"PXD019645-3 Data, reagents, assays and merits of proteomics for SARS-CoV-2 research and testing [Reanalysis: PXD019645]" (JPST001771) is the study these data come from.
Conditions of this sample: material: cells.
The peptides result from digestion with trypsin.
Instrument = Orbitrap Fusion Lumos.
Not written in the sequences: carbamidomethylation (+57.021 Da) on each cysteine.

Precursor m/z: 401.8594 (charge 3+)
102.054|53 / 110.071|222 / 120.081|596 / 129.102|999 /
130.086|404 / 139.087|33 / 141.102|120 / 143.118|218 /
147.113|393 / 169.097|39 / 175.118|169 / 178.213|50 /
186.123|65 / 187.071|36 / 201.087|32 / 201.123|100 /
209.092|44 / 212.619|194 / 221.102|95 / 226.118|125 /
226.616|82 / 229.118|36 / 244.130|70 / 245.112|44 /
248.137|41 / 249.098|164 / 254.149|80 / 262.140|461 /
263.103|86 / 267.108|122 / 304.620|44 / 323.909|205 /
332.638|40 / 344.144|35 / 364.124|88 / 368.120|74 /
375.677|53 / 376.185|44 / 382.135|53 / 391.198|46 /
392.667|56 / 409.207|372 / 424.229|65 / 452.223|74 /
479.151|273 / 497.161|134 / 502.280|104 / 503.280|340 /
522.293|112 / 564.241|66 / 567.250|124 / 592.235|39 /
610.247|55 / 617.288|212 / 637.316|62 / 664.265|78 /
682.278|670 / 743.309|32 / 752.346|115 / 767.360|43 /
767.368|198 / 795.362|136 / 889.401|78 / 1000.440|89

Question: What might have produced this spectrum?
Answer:
1. GKEHDDIFDK (99%)

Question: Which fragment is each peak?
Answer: imm(E) = 102.054, imm(H) = 110.071, imm(F) = 120.081, y1-H2O = 129.102, y1-NH3 = 130.086, y1 = 147.113, b2-NH3 = 169.097, b2 = 186.123, DI-CO internal = 201.123, b4^2 = 226.616, DI internal = 229.118, y2-H2O = 244.130, y2-NH3 = 245.112, EH-H2O internal = 249.098, y2 = 262.140, FD internal = 263.103, EH internal = 267.108, b6-H2O^2 = 332.638, DDI internal = 344.144, EHD-H2O internal = 364.124, HDD internal = 368.120, DIF internal = 376.185, EHD internal = 382.135, y3-H2O = 391.198, y3 = 409.207, a4 = 424.229, b4 = 452.223, EHDD internal = 497.161, y4 = 522.293, b5 = 567.250, y5 = 637.316, b6-H2O = 664.265, b6 = 682.278, y6 = 752.346, a7 = 767.368, b7 = 795.362, y7 = 889.401, y8-H2O = 1000.440

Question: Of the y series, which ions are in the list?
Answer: y1, y2, y3, y4, y5, y6 and y7.

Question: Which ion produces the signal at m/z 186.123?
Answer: The ion at m/z 186.123 is b2, corresponding to the first 2 residues (GK), charge 1+.

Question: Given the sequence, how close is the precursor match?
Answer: Calculated m/z: 401.8595; error: -0.3 ppm.

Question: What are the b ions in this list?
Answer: b2, b4, b5, b6 and b7.